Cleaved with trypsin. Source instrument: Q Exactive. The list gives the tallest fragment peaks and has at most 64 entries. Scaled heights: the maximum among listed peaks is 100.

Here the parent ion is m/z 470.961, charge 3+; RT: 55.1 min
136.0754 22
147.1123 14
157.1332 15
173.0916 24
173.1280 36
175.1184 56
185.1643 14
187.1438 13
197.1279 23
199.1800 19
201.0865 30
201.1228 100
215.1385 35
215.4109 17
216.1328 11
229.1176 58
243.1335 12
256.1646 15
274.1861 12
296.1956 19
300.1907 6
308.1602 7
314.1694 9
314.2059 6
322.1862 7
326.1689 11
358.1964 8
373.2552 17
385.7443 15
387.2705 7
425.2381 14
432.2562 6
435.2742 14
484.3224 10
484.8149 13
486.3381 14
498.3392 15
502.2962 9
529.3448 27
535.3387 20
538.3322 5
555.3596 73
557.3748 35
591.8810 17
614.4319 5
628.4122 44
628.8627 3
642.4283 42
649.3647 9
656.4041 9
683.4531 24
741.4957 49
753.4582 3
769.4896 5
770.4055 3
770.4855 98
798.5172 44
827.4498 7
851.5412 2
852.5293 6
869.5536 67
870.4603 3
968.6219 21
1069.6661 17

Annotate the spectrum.
175.1184 is y1 +R, 498.3392 is y4 +PII, 555.3596 is y5 +G, 683.4531 is y6 +K, 770.4855 is y7 +S, 385.7443 is y7^2, 869.5536 is y8 +V, 968.6219 is y9 +V, 484.8149 is y9^2, 1069.6661 is y10 +T, 535.3387 is y10^2, 591.8810 is y11^2 +I, 656.4041 is y12^2 +E, 229.1176 is b2 +VE, 538.3322 is y5-NH3, 753.4582 is y7-NH3, 851.5412 is y8-H2O, 852.5293 is y8-NH3, 425.2381 is b4-H2O, 201.1228 is a2, 314.2059 is a3, 187.1438 is internal IT-CO, 197.1279 is internal IT-H2O, 215.1385 is internal IT, 216.1328 is internal SK, 243.1335 is internal EI, 300.1907 is internal TVV

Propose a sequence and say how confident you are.
VEITVVSKGPIIR, secure

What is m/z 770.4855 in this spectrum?
m/z 770.4855 corresponds to y7, i.e. the last 7 residues (SKGPIIR), charge 1+.

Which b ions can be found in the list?
b2.